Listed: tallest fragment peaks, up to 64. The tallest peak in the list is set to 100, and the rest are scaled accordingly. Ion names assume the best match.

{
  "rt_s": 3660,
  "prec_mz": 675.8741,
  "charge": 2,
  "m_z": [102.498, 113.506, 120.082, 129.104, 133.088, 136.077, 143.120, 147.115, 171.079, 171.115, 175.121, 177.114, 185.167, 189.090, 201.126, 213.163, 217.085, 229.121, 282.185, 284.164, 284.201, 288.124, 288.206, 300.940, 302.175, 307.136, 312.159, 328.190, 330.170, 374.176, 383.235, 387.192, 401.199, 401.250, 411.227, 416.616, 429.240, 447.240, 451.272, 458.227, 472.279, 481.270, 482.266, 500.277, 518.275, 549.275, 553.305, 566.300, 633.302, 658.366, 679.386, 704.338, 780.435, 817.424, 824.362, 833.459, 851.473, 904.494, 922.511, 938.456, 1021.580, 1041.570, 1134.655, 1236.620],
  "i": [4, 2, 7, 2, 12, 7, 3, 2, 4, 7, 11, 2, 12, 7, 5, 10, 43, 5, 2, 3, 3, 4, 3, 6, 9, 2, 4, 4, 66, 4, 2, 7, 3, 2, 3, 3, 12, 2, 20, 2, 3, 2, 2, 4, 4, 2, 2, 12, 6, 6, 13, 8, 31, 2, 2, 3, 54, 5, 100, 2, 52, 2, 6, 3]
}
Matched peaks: y(8) at 922.511 | b(3) at 330.170 | y(7) at 851.473 | y(9) at 1021.580 | b(2) at 217.085 | y(6) at 780.435 | y(3) at 451.272 | y(5) at 679.386 | internal-IV-CO at 185.167 | b(4) at 429.240 | y(4) at 566.300 | y(1) at 175.121 | internal-IV at 213.163 | a(3) at 302.175 | immonium Y at 136.077 | a(2) at 189.090 | internal-VA at 171.115 | internal-DI at 229.121 | y(8)-H2O at 904.494 | internal-DI-CO at 201.126 | b(5) at 500.277 | internal-DIV at 328.190 | b(3)-H2O at 312.159 | a(5) at 472.279 | y(7)-H2O at 833.459 | internal-IVA at 284.201 | internal-VA-CO at 143.120 | y(2) at 288.206 | b(4)-H2O at 411.227 | b(5)-H2O at 482.266 | y(4)-NH3 at 549.275 | b(6)-H2O at 553.305
Best candidate: TDIVAATLDYLR
P(correct): 0.99
PTMs: none | Molecular formula: C60H99N15O20 | Mass error: +10.8 ppm | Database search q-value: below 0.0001 | Precursor neutral mass: 1349.734 Da

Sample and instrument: Recorded for this sample: material: bacterial cells; medium: meat simulation medium; time: exponential growth phase. Digest: trypsin. Instrument: Q Exactive HF-X (fragmentation by HCD).